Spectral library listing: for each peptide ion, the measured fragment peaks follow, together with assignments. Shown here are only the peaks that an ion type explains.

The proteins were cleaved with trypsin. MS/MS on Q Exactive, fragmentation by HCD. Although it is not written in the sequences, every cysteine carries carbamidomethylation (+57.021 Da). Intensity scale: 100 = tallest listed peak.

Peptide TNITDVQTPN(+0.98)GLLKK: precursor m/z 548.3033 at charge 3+
129.103	55	y1-H2O+
130.086	16	y1-NH3+
147.113	23	y1+
199.072	25	b2-NH3+
216.098	87	b2+
329.184	19	b3+
385.743	43	y7++
413.201	15	b4-NH3+
545.257	23	b5+
558.396	24	y5+
644.326	15	b6+
657.871	21	y12++
673.426	25	y6+
770.481	100	y7+
871.528	17	y8+
Certainty: almost certain